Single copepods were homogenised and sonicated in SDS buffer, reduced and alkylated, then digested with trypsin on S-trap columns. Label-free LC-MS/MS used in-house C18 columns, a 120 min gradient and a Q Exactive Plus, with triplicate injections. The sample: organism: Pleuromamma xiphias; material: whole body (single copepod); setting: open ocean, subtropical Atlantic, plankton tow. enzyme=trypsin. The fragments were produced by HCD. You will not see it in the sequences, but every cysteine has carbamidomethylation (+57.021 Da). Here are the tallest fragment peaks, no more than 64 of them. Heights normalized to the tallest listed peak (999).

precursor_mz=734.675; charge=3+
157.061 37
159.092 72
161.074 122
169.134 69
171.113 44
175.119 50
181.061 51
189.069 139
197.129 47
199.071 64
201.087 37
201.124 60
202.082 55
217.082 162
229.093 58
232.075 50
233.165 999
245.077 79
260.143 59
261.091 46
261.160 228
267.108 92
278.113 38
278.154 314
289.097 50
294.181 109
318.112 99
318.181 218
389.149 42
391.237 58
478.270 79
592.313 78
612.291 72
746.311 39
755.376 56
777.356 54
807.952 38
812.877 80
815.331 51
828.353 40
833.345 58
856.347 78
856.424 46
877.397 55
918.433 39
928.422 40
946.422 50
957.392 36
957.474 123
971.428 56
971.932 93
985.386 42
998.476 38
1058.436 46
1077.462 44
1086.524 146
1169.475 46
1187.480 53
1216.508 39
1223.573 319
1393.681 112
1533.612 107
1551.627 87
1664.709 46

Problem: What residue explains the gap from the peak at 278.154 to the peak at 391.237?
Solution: The two peaks differ by 113.083; this matches leucine or isoleucine (L/I), residue mass 113.084.

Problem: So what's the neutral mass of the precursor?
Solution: Neutral mass = 3 × (m/z − 1.00728) = 2201.003 Da.

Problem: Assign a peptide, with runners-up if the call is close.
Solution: FLGMEACGIHETTYNSIMK
Posterior probability: 0.99
Alternative assignments: none close

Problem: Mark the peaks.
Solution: 161.074 int(GM-CO) | 171.113 int(LG) | 189.069 int(GM) | 201.087 int(EA) | 201.124 int(SI) | 202.082 int(NS) | 232.075 int(AC) | 233.165 a2 | 260.143 y2-H2O | 261.091 int(ME) | 261.160 b2 | 267.108 int(HE) | 278.113 int(YN) | 278.154 y2 | 289.097 int(ACG) | 318.112 int(GME) | 318.181 b3 | 389.149 int(GMEA) | 391.237 y3 | 478.270 y4 | 592.313 y5 | 612.291 y10++ | 755.376 y6 | 777.356 y13++ | 812.877 y14++ | 856.424 y7 | 877.397 y15++ | 957.474 y8 | 971.428 y17++ | 971.932 y17++ isotope | 1086.524 y9 | 1223.573 y10 | 1393.681 y12

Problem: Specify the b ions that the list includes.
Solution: b2 and b3.